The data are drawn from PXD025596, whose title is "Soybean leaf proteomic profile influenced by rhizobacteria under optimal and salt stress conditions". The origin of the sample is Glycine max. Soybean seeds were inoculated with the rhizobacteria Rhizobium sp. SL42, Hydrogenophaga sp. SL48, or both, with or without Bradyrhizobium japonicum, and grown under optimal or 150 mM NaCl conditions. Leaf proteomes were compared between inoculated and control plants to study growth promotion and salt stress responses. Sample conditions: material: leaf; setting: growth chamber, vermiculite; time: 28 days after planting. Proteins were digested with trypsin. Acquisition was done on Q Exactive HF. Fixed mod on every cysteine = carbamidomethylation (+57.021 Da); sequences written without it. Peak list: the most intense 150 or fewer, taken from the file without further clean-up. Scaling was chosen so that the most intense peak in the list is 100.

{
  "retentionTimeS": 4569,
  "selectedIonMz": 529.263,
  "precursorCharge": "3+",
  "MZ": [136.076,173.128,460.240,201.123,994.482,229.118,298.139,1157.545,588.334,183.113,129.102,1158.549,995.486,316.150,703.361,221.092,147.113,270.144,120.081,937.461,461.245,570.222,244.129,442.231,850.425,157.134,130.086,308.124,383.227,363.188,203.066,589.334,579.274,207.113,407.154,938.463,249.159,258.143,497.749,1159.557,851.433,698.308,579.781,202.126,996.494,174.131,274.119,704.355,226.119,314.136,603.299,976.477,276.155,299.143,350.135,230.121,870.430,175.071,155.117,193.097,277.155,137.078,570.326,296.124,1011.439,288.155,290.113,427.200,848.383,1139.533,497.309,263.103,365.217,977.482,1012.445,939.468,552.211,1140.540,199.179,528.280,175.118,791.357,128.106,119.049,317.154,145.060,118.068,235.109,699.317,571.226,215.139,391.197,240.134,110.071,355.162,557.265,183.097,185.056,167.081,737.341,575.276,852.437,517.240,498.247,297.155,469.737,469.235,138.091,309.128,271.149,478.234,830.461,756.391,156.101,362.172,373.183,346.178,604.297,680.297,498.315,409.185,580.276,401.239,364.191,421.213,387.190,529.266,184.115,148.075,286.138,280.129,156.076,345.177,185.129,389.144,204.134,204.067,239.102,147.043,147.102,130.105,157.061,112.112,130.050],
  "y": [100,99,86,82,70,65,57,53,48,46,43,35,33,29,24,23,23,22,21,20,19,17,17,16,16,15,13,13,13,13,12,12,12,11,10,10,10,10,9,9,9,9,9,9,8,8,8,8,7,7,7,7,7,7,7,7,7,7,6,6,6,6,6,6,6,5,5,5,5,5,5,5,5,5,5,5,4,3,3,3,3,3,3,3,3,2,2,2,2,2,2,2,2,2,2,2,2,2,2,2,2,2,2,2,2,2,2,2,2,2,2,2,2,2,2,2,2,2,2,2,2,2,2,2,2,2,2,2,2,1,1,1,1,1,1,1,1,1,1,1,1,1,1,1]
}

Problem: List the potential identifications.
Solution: LDSIYGSFDKPSEK - near certain, 99%

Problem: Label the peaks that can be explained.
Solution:
120.081  imm F
129.102  y1-H2O
130.086  y1-NH3
130.105  y1-H2O M+1
136.076  imm Y
137.078  imm Y M+1
145.060  internal GS
147.113  y1
175.071  internal DS-CO
185.056  internal DS-H2O
193.097  internal YG-CO
201.123  a2
202.126  a2 M+1
203.066  internal DS
204.067  internal DS M+1
207.113  internal SF-CO
221.092  internal YG
229.118  b2
230.121  b2 M+1
235.109  internal SF
244.129  internal DK
249.159  internal IY-CO
258.143  y2-H2O
263.103  internal FD
276.155  y2
277.155  internal IY
288.155  a3
290.113  internal YGS-H2O
296.124  internal PSE-H2O
298.139  b3-H2O
299.143  b3-H2O M+1
308.124  internal YGS
309.128  internal YGS M+1
314.136  internal PSE
316.150  b3
317.154  b3 M+1
345.177  y3-H2O
350.135  internal SFD
363.188  y3
364.191  y3 M+1
391.197  internal FDK
407.154  internal GSFD
442.231  y4-H2O
460.240  y4
461.245  y4 M+1
469.235  y8^2
469.737  y8^2 M+1
497.749  y9^2
498.247  y9^2 M+1
529.266  parent^3
570.326  y5-H2O
579.274  y10^2
588.334  y5
589.334  y5 M+1
603.299  b11-H2O^2
703.361  y6
850.425  y7
851.433  y7 M+1
852.437  y7 M+2
937.461  y8
938.463  y8 M+1
939.468  y8 M+2
976.477  y9-H2O
977.482  y9-H2O M+1
994.482  y9
995.486  y9 M+1
996.494  y9 M+2
1139.533  y10-H2O
1140.540  y10-H2O M+1
1157.545  y10
1158.549  y10 M+1
1159.557  y10 M+2

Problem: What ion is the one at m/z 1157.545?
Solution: mz=1157.545; ion=y10; description=the last 10 residues (YGSFDKPSEK), charge 1+